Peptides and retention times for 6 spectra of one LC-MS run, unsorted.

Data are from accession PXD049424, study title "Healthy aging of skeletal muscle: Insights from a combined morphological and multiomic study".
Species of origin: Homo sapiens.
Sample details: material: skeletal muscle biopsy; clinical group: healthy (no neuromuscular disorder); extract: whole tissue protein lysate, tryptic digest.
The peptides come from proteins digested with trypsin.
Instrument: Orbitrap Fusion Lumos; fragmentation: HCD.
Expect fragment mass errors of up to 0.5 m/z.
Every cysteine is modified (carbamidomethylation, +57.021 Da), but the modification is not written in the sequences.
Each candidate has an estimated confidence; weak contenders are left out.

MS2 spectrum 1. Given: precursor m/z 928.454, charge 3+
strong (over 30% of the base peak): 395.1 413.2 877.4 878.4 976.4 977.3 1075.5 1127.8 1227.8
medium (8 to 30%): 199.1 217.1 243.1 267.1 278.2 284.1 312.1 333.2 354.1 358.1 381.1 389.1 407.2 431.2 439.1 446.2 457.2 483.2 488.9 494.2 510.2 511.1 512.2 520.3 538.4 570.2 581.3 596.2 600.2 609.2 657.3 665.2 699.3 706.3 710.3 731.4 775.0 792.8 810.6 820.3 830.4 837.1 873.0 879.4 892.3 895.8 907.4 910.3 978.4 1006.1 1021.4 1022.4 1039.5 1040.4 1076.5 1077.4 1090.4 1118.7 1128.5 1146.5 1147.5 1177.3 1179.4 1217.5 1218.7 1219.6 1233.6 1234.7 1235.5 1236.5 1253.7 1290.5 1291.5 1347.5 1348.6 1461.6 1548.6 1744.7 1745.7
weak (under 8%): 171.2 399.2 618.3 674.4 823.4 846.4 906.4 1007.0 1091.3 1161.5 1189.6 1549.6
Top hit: ESITVGWHEPVSNGGSAVVGYHLEMK - secure
Identified fragments: 976.4 y(8) | 877.4 y(7) | 977.3 y(8) isotope | 1075.5 y(9) | 1127.8 y(21)^2+ | 878.4 y(7) isotope | 1227.8 y(23)^2+ | 413.2 b(4)-H2O | 1039.5 b(9) | 657.3 y(5) | 1076.5 y(9) isotope | 1235.5 b(11) | 1146.5 y(10) | 312.1 b(3)-H2O | 520.3 y(4) or b(9)^2+ | 512.2 b(5)-H2O | 1745.7 y(17) isotope | 820.3 y(6) | 488.9 y(8)^2+ | 1236.5 b(11) isotope | 1744.7 y(17) | 1021.4 b(9)-H2O | 910.3 b(8) | 1006.1 y(19)^2+ | 278.2 y(2) | 1147.5 y(10) isotope | 1217.5 b(11)-H2O | 1347.5 y(13) | 1290.5 y(12) | 1177.3 y(22)^2+ | 1233.6 y(11) | 217.1 b(2) | 1348.6 y(13) isotope | 439.1 y(7)^2+ | 199.1 b(2)-H2O | 1040.4 b(9) isotope | 731.4 y(14)^2+ | 873.0 y(17)^2+ | 1548.6 y(15) | 1022.4 b(9)-H2O isotope | 775.0 y(15)^2+ | 431.2 b(4) | 407.2 y(3) | 389.1 y(3)-H2O | 1253.7 b(24)^2+ | 1291.5 y(12) isotope | 1234.7 y(11) isotope | 538.4 y(9)^2+ | 1461.6 y(14) | 1189.6 b(23)^2+ | 674.4 y(13)^2+ | 618.3 b(11)^2+ | 1549.6 y(15) isotope
Eluted at 53.4 min

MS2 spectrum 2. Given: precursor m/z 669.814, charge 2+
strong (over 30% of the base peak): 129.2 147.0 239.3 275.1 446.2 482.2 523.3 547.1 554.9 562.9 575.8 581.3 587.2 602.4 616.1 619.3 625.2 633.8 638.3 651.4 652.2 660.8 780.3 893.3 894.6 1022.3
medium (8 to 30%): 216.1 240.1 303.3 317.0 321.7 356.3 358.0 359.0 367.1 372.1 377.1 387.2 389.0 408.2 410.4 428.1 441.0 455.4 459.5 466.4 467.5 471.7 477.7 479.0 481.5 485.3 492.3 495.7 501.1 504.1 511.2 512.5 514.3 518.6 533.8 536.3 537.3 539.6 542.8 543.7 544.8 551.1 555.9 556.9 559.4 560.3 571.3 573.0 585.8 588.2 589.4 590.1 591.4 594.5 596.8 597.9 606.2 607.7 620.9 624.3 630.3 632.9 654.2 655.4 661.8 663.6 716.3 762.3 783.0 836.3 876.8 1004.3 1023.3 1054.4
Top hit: TSKELEDM[Oxidation]NQK - secure
Identified fragments: 651.4 y(5) | 893.3 y(7) | 575.8 y(9)^2+ | 660.8 precursor-H2O^2+ | 1022.3 y(8) | 446.2 b(4) | 780.3 y(6) | 619.3 y(10)^2+ | 652.2 y(5) isotope | 275.1 y(2) | 147.0 y(1) | 428.1 b(4)-H2O | 389.0 y(3) | 536.3 y(4) | 762.3 y(6)-H2O | 1023.3 y(8) isotope | 372.1 y(3)-NH3
Eluted at 1.2 min

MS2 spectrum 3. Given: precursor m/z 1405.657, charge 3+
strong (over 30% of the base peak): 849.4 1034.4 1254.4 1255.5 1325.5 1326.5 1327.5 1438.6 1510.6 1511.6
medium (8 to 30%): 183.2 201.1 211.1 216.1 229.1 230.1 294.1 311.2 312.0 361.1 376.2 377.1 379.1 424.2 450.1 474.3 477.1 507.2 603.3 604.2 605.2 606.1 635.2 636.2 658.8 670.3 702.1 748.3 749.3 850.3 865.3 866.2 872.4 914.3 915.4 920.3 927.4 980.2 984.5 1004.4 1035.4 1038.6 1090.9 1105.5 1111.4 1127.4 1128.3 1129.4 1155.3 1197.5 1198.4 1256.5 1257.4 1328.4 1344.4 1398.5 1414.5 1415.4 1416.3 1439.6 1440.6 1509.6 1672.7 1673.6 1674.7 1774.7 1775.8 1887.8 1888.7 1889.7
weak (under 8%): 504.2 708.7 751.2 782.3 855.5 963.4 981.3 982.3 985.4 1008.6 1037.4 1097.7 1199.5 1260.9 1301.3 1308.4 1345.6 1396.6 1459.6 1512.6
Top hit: NPVYEDFDFSEAPMFTQPLVNTYAIAGYNATLNCSVR - secure
Identified fragments: 1254.4 y(11) | 1325.5 y(12) | 1326.5 y(12) isotope | 1255.5 y(11) isotope | 1438.6 y(13) | 1511.6 b(13) | 1034.4 y(9) | 849.4 y(7) | 1509.6 y(14) or b(27)^2+ | 1414.5 b(12) | 1197.5 y(10) | 1439.6 y(13) isotope | 1127.4 b(9) | 1888.7 y(17) isotope | 1415.4 b(12) isotope | 1673.6 y(15) isotope | 1672.7 y(15) | 311.2 b(3) | 1035.4 y(9) isotope | 1198.4 y(10) isotope | 748.3 y(6) | 361.1 y(3) | 1887.8 y(17) | 603.3 b(5) | 920.3 y(8) | 980.2 b(8) | 850.3 y(7) isotope | 1128.3 b(9) isotope | 635.2 y(5) | 865.3 b(7) | 504.2 y(4)-NH3 | 1512.6 b(13) isotope | 981.3 b(8) isotope | 1308.4 y(12)-NH3 | 963.4 b(8)-NH3 | 1396.6 b(12)-H2O
Eluted at 106.5 min

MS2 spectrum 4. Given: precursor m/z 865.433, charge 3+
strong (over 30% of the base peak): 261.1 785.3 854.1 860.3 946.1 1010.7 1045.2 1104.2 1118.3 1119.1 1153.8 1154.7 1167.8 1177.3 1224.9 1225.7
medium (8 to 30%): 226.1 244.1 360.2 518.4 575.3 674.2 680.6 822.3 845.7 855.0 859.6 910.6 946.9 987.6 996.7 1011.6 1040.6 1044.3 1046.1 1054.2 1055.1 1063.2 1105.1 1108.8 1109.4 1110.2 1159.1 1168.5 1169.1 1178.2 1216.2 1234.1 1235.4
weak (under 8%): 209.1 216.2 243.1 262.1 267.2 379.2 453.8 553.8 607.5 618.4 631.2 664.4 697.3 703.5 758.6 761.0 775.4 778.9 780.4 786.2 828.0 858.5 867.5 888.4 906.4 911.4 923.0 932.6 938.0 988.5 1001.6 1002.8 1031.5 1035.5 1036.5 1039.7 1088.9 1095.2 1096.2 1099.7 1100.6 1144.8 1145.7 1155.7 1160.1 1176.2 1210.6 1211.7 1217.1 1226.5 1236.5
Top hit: RIQHELEEAEERADIAESQVNK - secure
Identified fragments: 1118.3 b(19)^2+ | 854.1 b(14)^2+ | 1010.7 b(17)^2+ | 1167.8 b(20)^2+ | 1224.9 b(21)^2+ | 261.1 y(2) | 1045.2 b(18)-H2O^2+ | 946.1 b(16)^2+ | 1054.2 b(18)^2+ | 910.6 b(15)^2+ | 859.6 precursor-H2O^3+ | 360.2 y(3) | 244.1 y(2)-NH3 | 680.6 y(12)^2+ | 1235.4 b(10) | 518.4 b(8)^2+ or b(4)-NH3 | 575.3 y(5) | 1236.5 b(10) isotope | 1035.5 b(8) | 664.4 b(5) | 761.0 b(12)^2+ | 780.4 y(14)^2+ | 243.1 y(2)-H2O | 906.4 b(7) | 775.4 y(7)
Eluted at 34.4 min

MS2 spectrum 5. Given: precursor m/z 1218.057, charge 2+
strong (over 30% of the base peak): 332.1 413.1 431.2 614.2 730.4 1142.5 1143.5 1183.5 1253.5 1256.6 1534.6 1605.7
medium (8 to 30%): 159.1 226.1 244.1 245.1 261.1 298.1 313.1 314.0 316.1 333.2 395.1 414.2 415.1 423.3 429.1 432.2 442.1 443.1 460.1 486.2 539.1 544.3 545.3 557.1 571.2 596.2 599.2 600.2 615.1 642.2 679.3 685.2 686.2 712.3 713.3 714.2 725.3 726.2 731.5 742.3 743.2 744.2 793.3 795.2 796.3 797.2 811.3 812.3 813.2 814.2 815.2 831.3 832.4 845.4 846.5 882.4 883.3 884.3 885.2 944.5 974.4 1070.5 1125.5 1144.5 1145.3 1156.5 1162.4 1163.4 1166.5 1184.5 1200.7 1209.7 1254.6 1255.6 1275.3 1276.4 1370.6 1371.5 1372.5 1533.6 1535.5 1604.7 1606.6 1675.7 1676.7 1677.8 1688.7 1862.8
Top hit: QSDENGEAAYDLPAEDWIVANK - secure
Identified fragments: 1142.5 y(10) | 1143.5 y(10) isotope | 431.2 y(4) | 614.2 b(6)-NH3 | 413.1 y(4)-H2O | 332.1 y(3) | 730.4 y(6) | 831.3 b(8) | 712.3 y(6)-H2O | 1255.6 y(11) | 261.1 y(2) | 814.2 b(8)-NH3 | 743.2 b(7)-NH3 | 544.3 y(5) | 1533.6 y(13) | 1370.6 y(12) | 1604.7 y(14) | 731.5 y(6) isotope | 557.1 b(5)-NH3 | 813.2 b(8)-H2O | 845.4 y(7) | 1276.4 b(12)-NH3 | 713.3 y(6)-H2O isotope | 1125.5 y(10)-NH3 | 443.1 b(4)-NH3 | 832.4 b(8) isotope | 313.1 b(3)-H2O | 1675.7 y(15) | 442.1 b(4)-H2O | 974.4 y(8) | 1163.4 b(11)-NH3 | 1688.7 b(16)-NH3 | 244.1 y(2)-NH3 | 460.1 b(4) | 884.3 b(9)-H2O | 1162.4 b(11)-H2O | 159.1 imm. W | 815.2 b(8)-NH3 isotope
Eluted at 70.0 min

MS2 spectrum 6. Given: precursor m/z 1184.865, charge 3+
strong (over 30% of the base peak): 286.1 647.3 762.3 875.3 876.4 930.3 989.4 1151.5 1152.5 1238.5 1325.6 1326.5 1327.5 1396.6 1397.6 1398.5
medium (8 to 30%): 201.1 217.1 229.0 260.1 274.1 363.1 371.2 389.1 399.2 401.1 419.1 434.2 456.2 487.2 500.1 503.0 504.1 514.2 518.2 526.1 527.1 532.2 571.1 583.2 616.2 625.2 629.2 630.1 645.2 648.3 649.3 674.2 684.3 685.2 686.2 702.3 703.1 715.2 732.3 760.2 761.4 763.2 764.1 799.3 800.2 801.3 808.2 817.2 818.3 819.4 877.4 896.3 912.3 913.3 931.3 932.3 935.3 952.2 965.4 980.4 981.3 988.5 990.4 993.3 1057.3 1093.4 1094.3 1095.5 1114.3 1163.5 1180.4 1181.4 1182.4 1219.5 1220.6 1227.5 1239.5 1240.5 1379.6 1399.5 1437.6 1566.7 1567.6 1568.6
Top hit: DLGMDDLGIYSCDVTDTDGIASSYLIDEEELK - secure
Identified fragments: 1397.6 y(25)^2+ | 1396.6 y(12) | 1325.6 y(11) | 1326.5 y(11) isotope | 647.3 y(5) | 875.3 y(7) | 762.3 y(6) | 1151.5 y(9) | 930.3 b(9) | 1238.5 y(10) | 876.4 y(7) isotope | 286.1 b(3) | 1152.5 y(9) isotope | 629.2 b(6)-H2O or y(5)-H2O | 988.5 y(8) | 817.2 b(8) | 931.3 b(9) isotope | 1239.5 y(10) isotope | 389.1 y(3) or a(4) | 518.2 y(4) | 532.2 b(5) | 763.2 y(6) isotope | 760.2 b(7) | 799.3 b(8)-H2O | 648.3 y(5) isotope | 201.1 a(2) | 371.2 y(3)-H2O | 818.3 b(8) isotope | 260.1 y(2) | 1566.7 y(14) | 229.0 b(2) | 912.3 b(9)-H2O | 1093.4 b(10) | 1180.4 b(11) | 913.3 b(9)-H2O isotope
Eluted at 101.6 min